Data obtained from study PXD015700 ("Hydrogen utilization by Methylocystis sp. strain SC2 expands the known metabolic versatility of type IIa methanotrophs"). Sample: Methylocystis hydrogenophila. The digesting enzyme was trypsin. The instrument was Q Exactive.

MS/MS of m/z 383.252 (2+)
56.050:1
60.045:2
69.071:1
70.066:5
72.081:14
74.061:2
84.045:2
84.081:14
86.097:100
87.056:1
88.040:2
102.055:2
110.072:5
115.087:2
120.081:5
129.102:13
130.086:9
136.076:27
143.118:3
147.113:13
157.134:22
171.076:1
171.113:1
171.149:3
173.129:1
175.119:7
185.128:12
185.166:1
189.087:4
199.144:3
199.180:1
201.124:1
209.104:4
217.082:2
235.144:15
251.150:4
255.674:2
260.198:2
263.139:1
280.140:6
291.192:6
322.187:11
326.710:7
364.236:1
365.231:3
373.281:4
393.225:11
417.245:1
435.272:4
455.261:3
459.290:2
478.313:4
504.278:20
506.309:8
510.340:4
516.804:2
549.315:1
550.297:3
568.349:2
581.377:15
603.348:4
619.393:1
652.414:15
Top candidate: LAAHIIK
Probability: 0.99
Elemental formula: C36H64N10O8
Matched intensity: 67%
Bonds covered: 6 of 6
Protein match: serine-type D-Ala-D-Ala carboxypeptidase (F7D13_00470, A0ABX6EES0)
Precursor neutral mass: 764.489 Da
Order taken from the database: none
Fragment annotation:
56.050:1 <n/a>
60.045:2 <n/a>
69.071:1 <n/a>
70.066:5 <n/a>
72.081:14 <n/a>
74.061:2 <n/a>
84.045:2 <n/a>
84.081:14 <imm. K-NH3>
86.097:100 <imm. L/I>
87.056:1 <n/a>
88.040:2 <n/a>
102.055:2 <n/a>
110.072:5 <imm. H>
115.087:2 <n/a>
120.081:5 <n/a>
129.102:13 <y1-H2O>
130.086:9 <y1-NH3>
136.076:27 <n/a>
143.118:3 <n/a>
147.113:13 <y1>
157.134:22 <a2>
171.076:1 <n/a>
171.113:1 <n/a>
171.149:3 <n/a>
173.129:1 <n/a>
175.119:7 <n/a>
185.128:12 <b2>
185.166:1 <n/a>
189.087:4 <n/a>
199.144:3 <n/a>
199.180:1 <n/a>
201.124:1 <n/a>
209.104:4 <int. AH>
217.082:2 <n/a>
235.144:15 <n/a>
251.150:4 <int. HI>
255.674:2 <y4^2+>
260.198:2 <y2>
263.139:1 <n/a>
280.140:6 <int. AAH>
291.192:6 <y5^2+>
322.187:11 <int. AHI>
326.710:7 <y6^2+>
364.236:1 <int. HII>
365.231:3 <a4>
373.281:4 <y3>
393.225:11 <b4>
417.245:1 <n/a>
435.272:4 <int. AHII>
455.261:3 <n/a>
459.290:2 <n/a>
478.313:4 <a5>
504.278:20 <n/a>
506.309:8 <b5>
510.340:4 <y4>
516.804:2 <n/a>
549.315:1 <n/a>
550.297:3 <n/a>
568.349:2 <n/a>
581.377:15 <y5>
603.348:4 <n/a>
619.393:1 <b6>
652.414:15 <y6>